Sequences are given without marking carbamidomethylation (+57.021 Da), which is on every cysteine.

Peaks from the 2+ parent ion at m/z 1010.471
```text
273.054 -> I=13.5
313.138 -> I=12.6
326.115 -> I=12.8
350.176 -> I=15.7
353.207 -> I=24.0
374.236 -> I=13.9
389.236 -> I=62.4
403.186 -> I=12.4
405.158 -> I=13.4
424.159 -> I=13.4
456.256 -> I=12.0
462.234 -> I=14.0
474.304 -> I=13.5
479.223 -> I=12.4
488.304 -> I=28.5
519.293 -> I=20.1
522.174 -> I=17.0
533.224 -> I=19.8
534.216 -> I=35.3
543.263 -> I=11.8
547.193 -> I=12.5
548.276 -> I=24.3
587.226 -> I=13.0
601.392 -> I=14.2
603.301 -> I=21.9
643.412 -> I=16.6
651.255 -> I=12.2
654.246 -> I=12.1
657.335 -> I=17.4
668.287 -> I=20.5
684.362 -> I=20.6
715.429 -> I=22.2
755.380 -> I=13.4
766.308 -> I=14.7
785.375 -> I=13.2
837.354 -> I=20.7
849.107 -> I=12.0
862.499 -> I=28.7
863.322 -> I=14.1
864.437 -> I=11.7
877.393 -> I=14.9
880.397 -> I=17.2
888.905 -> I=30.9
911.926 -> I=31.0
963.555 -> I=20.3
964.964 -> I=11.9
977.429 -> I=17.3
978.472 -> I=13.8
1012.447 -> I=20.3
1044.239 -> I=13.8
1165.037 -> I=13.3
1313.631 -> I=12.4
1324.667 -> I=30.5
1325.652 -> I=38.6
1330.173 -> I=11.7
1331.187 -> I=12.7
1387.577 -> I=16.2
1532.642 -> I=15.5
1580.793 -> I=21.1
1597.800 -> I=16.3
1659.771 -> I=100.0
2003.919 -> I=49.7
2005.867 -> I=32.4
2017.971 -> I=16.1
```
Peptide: MLCQYSNCTFNLVLEK
Confidence: near certain
Close rivals: -
PTMs: only the fixed ones | Elemental formula: C87H138N22O27S3 | Theoretical neutral mass: 2018.9264 Da | Intensity explained: 21% | Backbone bonds with an ion: 9 of 15 | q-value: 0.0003 | Source protein: E3 ubiquitin-protein ligase TRIM69 (Trim69, Q80X56) | Taxon: Mus musculus | Order not shown by the fragments: M1-C3, S6-C8, L14-K16
Annotated peaks:
389.236  y_3
1324.667  y_11
862.499  y_7
488.304  y_4
715.429  y_6
963.555  y_8
533.224  b_4
1597.800  y_13-H2O
1532.642  b_12
601.392  y_5
405.158  b_3

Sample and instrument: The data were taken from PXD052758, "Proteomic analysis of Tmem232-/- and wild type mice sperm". In terms of species, the sample is from Mus musculus. Sample conditions: material: sperm from caudal epididymis; time: 8 weeks old; multiplexed genotypes: Tmem232 knockout and wild type. Digestion protease: trypsin. MS used: timsTOF Pro. Where isotope peaks gave a fragment's charge, it was converted to its singly charged m/z.